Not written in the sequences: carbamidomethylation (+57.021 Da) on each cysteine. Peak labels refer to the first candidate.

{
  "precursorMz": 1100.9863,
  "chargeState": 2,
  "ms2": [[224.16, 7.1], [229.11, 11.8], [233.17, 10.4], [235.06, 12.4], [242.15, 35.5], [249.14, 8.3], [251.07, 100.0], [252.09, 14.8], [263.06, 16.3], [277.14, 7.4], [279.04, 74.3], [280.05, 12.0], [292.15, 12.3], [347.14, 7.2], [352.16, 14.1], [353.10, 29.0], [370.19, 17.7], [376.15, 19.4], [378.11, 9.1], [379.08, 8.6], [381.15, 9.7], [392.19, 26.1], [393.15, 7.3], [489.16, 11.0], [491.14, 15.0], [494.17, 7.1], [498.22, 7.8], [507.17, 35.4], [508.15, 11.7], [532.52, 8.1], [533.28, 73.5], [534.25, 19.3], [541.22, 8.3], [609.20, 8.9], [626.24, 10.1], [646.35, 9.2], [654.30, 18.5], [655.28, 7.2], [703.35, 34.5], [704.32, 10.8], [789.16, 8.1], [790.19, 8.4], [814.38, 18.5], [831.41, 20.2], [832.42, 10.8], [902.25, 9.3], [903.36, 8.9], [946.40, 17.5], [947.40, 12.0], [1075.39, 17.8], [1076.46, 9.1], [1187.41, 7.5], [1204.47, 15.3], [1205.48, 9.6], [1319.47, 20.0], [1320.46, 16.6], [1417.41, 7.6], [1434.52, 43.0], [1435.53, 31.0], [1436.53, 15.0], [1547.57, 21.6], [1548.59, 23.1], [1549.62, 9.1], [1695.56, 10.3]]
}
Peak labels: y2 at 242.15; y3 at 370.19; y4 at 533.28; y5 at 646.35; y6 at 703.35; y7 at 831.41; y8 at 946.40; y9 at 1075.39; y10 at 1204.47; y11 at 1319.47; y12 at 1434.52; y13 at 1547.57; b2 at 279.04; b3 at 392.19; b4 at 507.17; b5 at 654.30; y2-H2O at 224.16; y3-H2O at 352.16; y3-NH3 at 353.10; y7-NH3 at 814.38; y10-NH3 at 1187.41; y12-NH3 at 1417.41; b4-H2O at 489.16; a2 at 251.07; a5 at 626.24; b3 isotope at 393.15; b4 isotope at 508.15; y4 isotope at 534.25; b5 isotope at 655.28; y6 isotope at 704.32; y7 isotope at 832.42; y8 isotope at 947.40; y9 isotope at 1076.46; y10 isotope at 1205.48; y11 isotope at 1320.46; y12 isotope at 1435.53; y13 isotope at 1548.59
Proposed peptide: DYLDFLDDEEDQGIYQSK(+8)
Chance of being right: 99%
Elemental formula: C90[13C]6H137N19[15N]2O38; Monoisotopic mass: 2199.9575 Da; Source protein: DNA replication licensing factor MCM3 (MCM3, P25205); Position in protein: 18-35; Neutral mass: 2199.958 Da; Residues the ladder does not order: D1-Y2, S17-K18

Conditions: This sample is of Homo sapiens origin. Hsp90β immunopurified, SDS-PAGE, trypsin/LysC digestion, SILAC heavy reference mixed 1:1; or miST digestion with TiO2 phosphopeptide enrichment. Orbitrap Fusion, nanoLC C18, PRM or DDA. The mass spectrometer used for acquisition was Orbitrap Fusion. Fragments were measured at unit resolution, so match them within 0.5 m/z.